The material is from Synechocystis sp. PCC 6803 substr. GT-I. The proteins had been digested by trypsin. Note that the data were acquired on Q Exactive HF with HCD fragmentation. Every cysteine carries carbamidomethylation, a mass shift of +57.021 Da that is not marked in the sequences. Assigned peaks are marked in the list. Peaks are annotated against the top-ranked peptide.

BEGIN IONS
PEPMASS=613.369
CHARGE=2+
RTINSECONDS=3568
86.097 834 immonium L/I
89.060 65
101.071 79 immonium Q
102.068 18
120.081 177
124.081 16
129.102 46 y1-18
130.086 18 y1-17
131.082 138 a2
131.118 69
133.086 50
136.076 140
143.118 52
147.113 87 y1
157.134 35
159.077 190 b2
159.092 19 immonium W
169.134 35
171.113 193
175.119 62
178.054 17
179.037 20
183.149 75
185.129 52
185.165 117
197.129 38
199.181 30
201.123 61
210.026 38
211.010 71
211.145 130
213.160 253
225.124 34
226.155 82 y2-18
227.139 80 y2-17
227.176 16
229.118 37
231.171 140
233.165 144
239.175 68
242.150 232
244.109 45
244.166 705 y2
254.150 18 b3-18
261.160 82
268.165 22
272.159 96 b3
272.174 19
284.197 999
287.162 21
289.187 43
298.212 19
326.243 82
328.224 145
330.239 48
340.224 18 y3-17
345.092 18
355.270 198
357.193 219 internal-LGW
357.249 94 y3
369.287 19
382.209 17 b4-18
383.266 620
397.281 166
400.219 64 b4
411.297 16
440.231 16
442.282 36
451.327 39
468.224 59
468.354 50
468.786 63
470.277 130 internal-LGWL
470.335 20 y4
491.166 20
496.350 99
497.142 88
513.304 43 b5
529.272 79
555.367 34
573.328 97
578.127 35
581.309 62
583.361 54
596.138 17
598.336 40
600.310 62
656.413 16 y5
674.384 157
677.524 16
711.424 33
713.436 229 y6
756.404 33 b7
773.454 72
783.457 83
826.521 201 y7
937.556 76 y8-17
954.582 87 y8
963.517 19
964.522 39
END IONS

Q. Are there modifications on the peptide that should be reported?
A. No.

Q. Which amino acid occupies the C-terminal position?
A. Lysine, K.

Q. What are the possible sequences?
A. SALQLGWLIPK
Confidence in the match: 99%

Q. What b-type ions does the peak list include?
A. b2, b3, b4, b5 and b7.